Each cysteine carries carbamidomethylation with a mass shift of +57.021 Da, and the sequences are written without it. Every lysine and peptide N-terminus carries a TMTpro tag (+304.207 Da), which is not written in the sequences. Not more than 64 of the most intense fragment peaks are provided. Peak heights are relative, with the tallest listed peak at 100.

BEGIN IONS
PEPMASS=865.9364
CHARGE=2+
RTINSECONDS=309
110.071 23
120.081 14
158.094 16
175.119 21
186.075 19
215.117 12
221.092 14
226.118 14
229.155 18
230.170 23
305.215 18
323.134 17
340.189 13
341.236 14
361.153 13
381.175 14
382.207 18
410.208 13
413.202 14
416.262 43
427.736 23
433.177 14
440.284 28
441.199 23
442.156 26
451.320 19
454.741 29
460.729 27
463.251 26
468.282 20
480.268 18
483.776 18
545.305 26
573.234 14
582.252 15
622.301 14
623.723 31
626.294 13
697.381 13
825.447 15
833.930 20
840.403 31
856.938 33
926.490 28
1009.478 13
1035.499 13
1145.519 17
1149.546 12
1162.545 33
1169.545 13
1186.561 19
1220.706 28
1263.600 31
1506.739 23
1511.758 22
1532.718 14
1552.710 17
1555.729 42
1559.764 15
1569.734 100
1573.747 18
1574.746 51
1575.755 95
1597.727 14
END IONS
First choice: YTQQTMEEALGR 0.99
Monoisotopic mass: 1729.8630 Da; Explained intensity: 27%; Cleavages seen: 8 of 11; Species: Homo sapiens; Residues the ladder does not order: M6-E7, A9-G11
Annotation:
158.09 y1-NH3
175.12 y1
215.12 y2-NH3
305.22 intact tag
361.15 int QTM
416.26 y4
440.28 a1
468.28 b1
545.31 y5
697.38 b3
825.45 b4
856.94 parent-H2O(2+)
926.49 b5
1145.52 y10-NH3
1162.55 y10
1169.55 b7-NH3
1186.56 b7
1263.60 y11

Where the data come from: The biological material was derived from Homo sapiens. Experimental condition: run type: fraction series; material: spinal cord tissue; extract: high-pH reversed-phase peptide fraction; fraction: 58. Enzyme used for proteolysis: trypsin. Instrument and fragmentation method: Orbitrap Astral, HCD.